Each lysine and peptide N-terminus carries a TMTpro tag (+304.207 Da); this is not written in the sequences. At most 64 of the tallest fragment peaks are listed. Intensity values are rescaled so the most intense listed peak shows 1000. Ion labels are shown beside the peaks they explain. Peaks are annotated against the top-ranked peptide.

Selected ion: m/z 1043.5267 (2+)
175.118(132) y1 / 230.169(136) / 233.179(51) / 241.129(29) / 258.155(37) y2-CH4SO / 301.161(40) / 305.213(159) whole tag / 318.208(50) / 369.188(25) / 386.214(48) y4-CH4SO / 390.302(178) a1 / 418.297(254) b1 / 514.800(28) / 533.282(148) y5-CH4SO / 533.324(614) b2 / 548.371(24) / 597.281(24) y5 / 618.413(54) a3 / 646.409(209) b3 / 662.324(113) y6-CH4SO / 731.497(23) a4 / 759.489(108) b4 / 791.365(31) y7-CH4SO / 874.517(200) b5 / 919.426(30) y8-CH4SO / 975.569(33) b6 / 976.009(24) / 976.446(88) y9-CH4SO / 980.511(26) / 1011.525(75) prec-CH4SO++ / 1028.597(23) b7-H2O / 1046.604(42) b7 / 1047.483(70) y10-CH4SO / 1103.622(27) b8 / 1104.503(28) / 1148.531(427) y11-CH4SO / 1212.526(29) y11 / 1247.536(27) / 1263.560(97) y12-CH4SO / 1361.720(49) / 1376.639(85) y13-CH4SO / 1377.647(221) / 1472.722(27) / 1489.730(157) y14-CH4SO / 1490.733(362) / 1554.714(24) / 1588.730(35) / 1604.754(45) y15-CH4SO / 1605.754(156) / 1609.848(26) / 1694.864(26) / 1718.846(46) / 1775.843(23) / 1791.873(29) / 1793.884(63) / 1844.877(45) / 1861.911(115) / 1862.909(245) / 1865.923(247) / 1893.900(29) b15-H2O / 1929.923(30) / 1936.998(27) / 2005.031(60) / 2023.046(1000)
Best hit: LDILDTAGQEEFGAM[+15.9949]R (99%)
Precursor error: +0.7 ppm | Bonds covered: 10 of 15

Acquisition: Organism of origin: Mus musculus. Experimental condition: strain: C57BL/6J; genotype: wild type; mixed in run: ages 6, 15, 24 and 30 months. The digesting enzyme was trypsin. The mass spectrometer used for acquisition was Orbitrap Fusion Lumos.